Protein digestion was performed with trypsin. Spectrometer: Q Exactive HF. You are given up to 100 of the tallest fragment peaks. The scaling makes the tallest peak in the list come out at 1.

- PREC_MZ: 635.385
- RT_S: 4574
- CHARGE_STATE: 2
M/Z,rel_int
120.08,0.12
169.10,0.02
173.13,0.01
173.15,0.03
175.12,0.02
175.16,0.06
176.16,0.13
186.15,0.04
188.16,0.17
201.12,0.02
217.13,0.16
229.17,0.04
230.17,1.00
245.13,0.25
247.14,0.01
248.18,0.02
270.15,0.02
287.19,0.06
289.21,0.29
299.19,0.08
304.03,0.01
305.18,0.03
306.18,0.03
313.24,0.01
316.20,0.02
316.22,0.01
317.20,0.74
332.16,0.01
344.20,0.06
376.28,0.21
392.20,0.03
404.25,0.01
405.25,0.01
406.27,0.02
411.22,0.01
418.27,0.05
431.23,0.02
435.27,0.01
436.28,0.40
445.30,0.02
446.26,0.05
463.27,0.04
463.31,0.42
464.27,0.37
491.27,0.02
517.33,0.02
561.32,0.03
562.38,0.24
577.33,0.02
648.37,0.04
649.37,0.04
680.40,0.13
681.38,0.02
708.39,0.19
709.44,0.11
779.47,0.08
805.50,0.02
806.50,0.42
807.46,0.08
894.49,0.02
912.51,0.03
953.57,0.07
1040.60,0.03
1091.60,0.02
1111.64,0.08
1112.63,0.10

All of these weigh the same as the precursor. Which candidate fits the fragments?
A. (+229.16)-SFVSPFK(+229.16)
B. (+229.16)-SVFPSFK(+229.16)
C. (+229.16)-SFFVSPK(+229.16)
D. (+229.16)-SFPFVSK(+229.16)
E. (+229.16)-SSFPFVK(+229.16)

Result: D, (+229.16)-SFPFVSK(+229.16). Matches among the b and y ions: 6 for A, 4 for B, 6 for C, 12 for D and 4 for E.

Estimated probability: 99%
Interpreted peaks:
376.28: y1+
463.31: y2+
562.38: y3+
709.44: y4+
806.50: y5+
953.57: y6+
317.20: b1+
464.27: b2+
561.32: b3+
708.39: b4+
807.46: b5+
894.49: b6+
445.30: y2-H2O+
446.26: b2-H2O+
289.21: a1+
436.28: a2+
680.40: a4+
779.47: a5+
217.13: int FP-CO
245.13: int FP
247.14: int FV
344.20: int PFV
392.20: int FPF
431.23: int PFVS
491.27: int FPFV
120.08: F immonium
230.17: tag ion